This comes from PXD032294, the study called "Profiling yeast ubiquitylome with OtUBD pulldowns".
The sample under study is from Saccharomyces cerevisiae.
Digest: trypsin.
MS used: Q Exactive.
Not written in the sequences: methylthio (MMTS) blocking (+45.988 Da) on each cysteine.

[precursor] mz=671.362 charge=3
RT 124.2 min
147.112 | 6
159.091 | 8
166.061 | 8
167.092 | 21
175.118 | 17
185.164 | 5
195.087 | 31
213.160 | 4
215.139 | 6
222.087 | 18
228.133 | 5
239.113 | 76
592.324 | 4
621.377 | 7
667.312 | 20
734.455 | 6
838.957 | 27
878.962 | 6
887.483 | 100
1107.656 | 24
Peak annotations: y1 at 175.12, y6 at 734.46, y9 at 1107.66, y14++ at 838.96, y15++ at 887.48, b2 at 239.11, y15-NH3++ at 878.96, internal PPSNRD at 667.31
Peptide call: THPPSNRDPIYLGYLLR
Match probability: 90%
Modified residues: none; Chemical formula: C92H142N26O25; Explained intensity: 69%; Backbone bonds with an ion: 5 of 16; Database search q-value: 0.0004; Measured neutral mass: 2011.064 Da; Order taken from the database: T1-H2, P4-D8, P9-Y11, L12-L16